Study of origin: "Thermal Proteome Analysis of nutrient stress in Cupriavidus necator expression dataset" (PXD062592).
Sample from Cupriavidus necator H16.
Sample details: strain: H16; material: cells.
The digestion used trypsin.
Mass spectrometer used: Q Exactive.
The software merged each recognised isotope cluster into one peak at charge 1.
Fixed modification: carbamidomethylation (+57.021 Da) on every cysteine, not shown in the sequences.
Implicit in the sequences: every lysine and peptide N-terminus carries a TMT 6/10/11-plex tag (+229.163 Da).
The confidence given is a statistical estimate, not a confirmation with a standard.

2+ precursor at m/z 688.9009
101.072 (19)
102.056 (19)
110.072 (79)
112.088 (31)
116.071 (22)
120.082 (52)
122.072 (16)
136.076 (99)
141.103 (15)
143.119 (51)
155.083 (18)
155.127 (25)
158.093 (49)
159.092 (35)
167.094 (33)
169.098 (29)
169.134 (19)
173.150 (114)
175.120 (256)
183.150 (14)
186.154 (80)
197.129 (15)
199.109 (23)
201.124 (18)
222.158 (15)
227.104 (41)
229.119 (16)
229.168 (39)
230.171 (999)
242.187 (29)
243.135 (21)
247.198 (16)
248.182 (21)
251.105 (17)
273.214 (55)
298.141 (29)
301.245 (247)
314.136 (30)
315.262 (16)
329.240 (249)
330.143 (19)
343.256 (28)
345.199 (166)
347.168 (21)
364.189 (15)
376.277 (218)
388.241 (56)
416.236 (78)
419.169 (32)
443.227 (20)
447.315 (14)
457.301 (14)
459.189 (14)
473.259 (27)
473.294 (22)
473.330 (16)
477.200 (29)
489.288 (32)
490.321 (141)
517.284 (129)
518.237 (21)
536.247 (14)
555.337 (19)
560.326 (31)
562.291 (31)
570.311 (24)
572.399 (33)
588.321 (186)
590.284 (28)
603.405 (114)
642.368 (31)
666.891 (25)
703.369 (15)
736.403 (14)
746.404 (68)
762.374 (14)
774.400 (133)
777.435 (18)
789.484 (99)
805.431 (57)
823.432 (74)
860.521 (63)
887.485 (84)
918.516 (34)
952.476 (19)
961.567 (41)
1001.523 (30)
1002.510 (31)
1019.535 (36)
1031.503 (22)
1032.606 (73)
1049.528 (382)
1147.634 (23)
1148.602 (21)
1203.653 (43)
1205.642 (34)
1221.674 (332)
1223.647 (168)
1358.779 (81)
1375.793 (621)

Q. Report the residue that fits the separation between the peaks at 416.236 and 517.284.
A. A residue mass of 101.048, that of threonine (T), matches the observed gap of 101.048.

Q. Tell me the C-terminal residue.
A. Lysine (K)

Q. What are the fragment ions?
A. 376.277 (y1+ +K), 490.321 (y2+ +N), 603.405 (y3+ +L), 789.484 (y4+ +W), 860.521 (y5+ +A), 961.567 (y6+ +T), 1032.606 (y7+ +A), 345.199 (b1+ +D), 416.236 (b2+ +A), 517.284 (b3+ +T), 588.321 (b4+ +A), 774.400 (b5+ +W), 887.485 (b6+ +L), 1001.523 (b7+ +N), 473.294 (y2-NH3+), 570.311 (b4-H2O+), 388.241 (a2+), 489.288 (a3+), 560.326 (a4+), 746.404 (a5+), 159.092 (W immonium), 230.171 (intact tag)

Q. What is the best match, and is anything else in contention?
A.
1. DATAWLNK: 0.99

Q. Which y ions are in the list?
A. y1, y2, y3, y4, y5, y6 and y7.

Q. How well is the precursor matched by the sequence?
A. Calculated m/z 688.9005 implies an error of +0.5 ppm.

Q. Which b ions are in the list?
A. b1, b2, b3, b4, b5, b6 and b7.